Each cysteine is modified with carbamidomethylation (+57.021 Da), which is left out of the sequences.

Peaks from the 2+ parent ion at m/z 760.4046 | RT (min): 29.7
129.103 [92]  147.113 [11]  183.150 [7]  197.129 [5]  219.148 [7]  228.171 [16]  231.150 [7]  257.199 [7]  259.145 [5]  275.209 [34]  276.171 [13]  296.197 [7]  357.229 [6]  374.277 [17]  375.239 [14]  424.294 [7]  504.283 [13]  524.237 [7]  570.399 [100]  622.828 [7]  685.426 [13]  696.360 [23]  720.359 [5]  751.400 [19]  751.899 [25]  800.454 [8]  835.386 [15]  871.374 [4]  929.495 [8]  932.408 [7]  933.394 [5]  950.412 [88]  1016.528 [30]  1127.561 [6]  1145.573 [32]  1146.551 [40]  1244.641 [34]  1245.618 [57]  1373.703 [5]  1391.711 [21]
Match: KFVESEDDPVVKK, probability 99%
Molecular formula: C68H110N16O23; Theoretical neutral mass: 1518.7930 Da; Error: +1.1 ppm; Explained intensity: 85%; Bonds covered: 12 of 12; Protein match: Cyclin-dependent kinase-like 4 (CDKL4, Q5MAI5); Residues: 34-46; Protein's organism: Homo sapiens; Precursor neutral mass: 1518.795 Da; Residues whose order the peaks leave open: none
Marked peaks: 147.113 = y1 +K, 275.209 = y2 +K, 374.277 = y3 +V, 570.399 = y5 +PV, 685.426 = y6 +D, 800.454 = y7 +D, 929.495 = y8 +E, 1016.528 = y9 +S, 1145.573 = y10 +E, 1244.641 = y11 +V, 622.828 = y11++, 1391.711 = y12 +F, 696.360 = y12++, 276.171 = b2 +KF, 375.239 = b3 +V, 504.283 = b4 +E, 720.359 = b6 +SE, 835.386 = b7 +D, 950.412 = b8 +D, 524.237 = b9++ +P, 1373.703 = b12 +VVK, 129.103 = y1-H2O, 257.199 = y2-H2O, 1127.561 = y10-H2O, 259.145 = b2-NH3, 357.229 = b3-H2O, 932.408 = b8-H2O, 933.394 = b8-NH3, 751.400 = precursor-H2O++, 751.899 = precursor-NH3++, 197.129 = internal PV, 228.171 = internal VK, 296.197 = internal PVV, 424.294 = internal PVVK

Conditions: The sample was taken from Homo sapiens. Digestion enzyme: trypsin. Fragmentation type: HCD.